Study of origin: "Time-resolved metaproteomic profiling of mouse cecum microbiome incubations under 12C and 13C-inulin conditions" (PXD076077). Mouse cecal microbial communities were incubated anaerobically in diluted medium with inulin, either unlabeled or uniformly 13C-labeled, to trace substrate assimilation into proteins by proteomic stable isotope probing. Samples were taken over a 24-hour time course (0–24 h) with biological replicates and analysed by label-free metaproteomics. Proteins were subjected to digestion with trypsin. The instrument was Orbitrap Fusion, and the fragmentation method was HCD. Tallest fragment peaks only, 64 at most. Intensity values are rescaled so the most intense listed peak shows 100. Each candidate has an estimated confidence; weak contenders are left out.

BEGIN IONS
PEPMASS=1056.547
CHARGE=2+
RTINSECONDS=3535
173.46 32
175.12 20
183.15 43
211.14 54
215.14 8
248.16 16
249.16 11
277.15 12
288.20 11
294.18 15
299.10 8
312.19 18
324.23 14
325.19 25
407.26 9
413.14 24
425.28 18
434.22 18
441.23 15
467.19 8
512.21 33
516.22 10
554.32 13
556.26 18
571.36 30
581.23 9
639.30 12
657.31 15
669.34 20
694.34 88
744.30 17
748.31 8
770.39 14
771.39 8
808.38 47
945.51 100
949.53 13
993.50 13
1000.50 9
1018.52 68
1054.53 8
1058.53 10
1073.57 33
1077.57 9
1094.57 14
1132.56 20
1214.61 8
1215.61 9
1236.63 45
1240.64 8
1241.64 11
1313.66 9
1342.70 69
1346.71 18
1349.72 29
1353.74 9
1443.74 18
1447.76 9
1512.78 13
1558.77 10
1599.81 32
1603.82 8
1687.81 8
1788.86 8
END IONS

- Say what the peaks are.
  y6 = 694.34, y12 = 1342.70, y9 = 1018.52, b2 = 211.14, y7 = 808.38, a2 = 183.15, internal-PLN = 325.19, b6 = 669.34, y10 = 1132.56, internal-PIT = 312.19, internal-PITED = 556.26, b4 = 425.28, y4 = 434.22, y13 = 1443.74, y2 = 248.16, internal-PITE = 441.23, internal-PIT-H2O = 294.18, internal-PITEDT = 657.31, b7 = 770.39, b10 = 1094.57, b3 = 324.23, b5 = 554.32, y14 = 1558.77, b4-H2O = 407.26, y9-H2O = 1000.50, internal-IT = 215.14, y16 = 1788.86, y15 = 1687.81

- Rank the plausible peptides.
  LPITEDTPLNPINPYGETK, probability 99%

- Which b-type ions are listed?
  b2, b3, b4, b5, b6, b7 and b10.

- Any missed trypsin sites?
  No.